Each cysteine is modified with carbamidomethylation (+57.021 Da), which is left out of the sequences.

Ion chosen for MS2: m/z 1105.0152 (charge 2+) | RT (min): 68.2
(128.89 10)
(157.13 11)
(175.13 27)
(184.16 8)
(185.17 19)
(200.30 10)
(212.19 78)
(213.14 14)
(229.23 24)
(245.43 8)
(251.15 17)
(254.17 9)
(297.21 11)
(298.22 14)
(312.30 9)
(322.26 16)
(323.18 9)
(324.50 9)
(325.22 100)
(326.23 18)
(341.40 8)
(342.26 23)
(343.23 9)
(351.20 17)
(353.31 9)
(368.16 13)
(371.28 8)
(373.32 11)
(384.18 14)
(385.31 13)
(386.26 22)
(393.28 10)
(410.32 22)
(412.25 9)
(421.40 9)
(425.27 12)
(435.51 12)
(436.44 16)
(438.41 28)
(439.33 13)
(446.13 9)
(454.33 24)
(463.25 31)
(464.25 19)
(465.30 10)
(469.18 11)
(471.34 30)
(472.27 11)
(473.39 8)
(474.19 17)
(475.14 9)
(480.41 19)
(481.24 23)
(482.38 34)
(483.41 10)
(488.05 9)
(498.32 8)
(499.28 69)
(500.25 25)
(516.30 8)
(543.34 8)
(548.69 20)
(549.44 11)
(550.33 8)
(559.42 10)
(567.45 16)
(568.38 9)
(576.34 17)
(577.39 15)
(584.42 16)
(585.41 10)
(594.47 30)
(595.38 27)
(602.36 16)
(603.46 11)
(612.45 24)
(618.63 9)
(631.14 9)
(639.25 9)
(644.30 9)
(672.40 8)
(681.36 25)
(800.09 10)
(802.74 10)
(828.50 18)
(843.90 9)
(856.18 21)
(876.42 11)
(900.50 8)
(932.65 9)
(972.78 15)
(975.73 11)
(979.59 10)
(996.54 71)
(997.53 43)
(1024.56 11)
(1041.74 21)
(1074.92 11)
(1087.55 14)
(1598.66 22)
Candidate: SSPNLLPSCEQPAFSMTGSAK [90%]
Chemical formula: C93H149N25O33S2
Monoisotopic mass: 2208.0191 Da
Error: -1.5 ppm
Bond coverage: 8 of 20
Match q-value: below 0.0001
Peak annotations: 996.54 -> y10 | 499.28 -> b5 | 997.53 -> y10 13C | 482.38 -> b5-NH3 | 463.25 -> y5 | 594.47 -> y6 or b6-H2O | 471.34 -> a5 | 175.13 -> b2 | 681.36 -> y7 | 500.25 -> b5 13C | 612.45 -> b6 | 481.24 -> b5-H2O | 386.26 -> b4 | 856.18 -> y16²⁺ | 828.50 -> y8 | 576.34 -> y6-H2O | 584.42 -> a6 | 368.16 -> b4-H2O | 157.13 -> b2-H2O | 483.41 -> b5-NH3 13C | 254.17 -> b3-H2O

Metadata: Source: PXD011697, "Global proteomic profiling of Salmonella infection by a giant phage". Conditions of this sample: organism: Salmonella enterica serovar Typhimurium; material: cells; medium: M9CA medium with glucose. Peptides were generated by digestion with trypsin. Analysis was carried out on Orbitrap Fusion Lumos. Fragment m/z values are accurate only to about 0.5.